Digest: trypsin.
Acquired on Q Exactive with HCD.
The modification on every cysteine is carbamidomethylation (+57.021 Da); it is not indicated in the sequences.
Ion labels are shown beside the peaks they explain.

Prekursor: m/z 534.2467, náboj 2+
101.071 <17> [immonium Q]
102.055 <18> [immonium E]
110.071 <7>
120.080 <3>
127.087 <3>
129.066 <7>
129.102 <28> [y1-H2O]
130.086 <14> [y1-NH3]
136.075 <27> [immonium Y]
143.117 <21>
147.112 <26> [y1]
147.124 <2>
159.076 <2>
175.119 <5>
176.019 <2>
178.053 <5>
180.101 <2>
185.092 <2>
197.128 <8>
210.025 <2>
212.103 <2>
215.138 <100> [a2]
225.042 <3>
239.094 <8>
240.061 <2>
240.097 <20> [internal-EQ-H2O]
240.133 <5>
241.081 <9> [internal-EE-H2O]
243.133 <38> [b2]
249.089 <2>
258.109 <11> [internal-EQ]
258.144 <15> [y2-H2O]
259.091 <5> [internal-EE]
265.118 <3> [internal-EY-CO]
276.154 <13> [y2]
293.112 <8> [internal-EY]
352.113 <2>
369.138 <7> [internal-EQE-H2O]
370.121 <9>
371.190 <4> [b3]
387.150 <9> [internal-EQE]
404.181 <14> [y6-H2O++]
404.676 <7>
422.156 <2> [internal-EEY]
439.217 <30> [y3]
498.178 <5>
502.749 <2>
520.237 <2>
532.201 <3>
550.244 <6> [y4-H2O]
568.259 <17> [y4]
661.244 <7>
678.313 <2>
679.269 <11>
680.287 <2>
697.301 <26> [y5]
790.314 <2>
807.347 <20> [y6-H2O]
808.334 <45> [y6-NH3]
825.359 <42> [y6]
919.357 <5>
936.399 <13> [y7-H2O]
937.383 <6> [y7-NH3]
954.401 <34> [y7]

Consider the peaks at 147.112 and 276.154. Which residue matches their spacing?
gap=129.042; residue=glutamate (E); residue mass=129.043

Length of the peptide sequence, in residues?
Number of residues: 8.

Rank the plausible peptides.
  LEQEEYEK [99%]

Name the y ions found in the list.
y1, y2, y3, y4, y5, y6 and y7.

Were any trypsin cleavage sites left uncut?
None present.